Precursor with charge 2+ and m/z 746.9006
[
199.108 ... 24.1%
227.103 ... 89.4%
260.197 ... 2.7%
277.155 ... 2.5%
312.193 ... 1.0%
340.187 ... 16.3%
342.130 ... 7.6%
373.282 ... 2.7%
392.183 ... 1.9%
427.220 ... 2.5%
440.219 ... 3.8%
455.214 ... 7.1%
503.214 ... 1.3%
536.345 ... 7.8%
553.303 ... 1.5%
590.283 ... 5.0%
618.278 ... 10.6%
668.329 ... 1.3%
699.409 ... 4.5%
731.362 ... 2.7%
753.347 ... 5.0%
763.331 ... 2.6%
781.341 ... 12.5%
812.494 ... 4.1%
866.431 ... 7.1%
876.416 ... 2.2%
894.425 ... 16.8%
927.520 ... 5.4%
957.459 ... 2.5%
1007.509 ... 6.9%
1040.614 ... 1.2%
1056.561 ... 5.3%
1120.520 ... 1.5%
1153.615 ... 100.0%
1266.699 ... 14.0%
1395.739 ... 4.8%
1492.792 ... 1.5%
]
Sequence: PEIPEDLYYLIK
How sure: 0.99
Mods: none | Formula: C72H109N13O21 | Intensity explained: 86% | Backbone bonds with an ion: 10 of 11 | Protein match: Small ribosomal subunit protein uS15 (RPS13, P05756) | Position in protein: 82-93 | Observed mass: 1491.787 Da | Order not fixed by the main ion series: I11-K12
Assigned peaks: 199.108 a2, 227.103 b2, 260.197 y2, 277.155 int(LY), 312.193 a3, 340.187 b3, 342.130 int(PED), 373.282 y3, 392.183 int(DLY), 440.219 int(LYY), 455.214 int(IPED), 536.345 y4, 553.303 int(LYYL), 618.278 int(PEDLY), 699.409 y5, 781.341 int(PEDLYY), 812.494 y6, 927.520 y7, 957.459 b8, 1056.561 y8, 1120.520 b9, 1153.615 y9, 1266.699 y10, 1395.739 y11, 1492.792 p

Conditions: Source organism: Saccharomyces cerevisiae. Protein cleavage by trypsin. Data were collected on Orbitrap Fusion Lumos. Note that fragments of known charge are reported as if singly charged.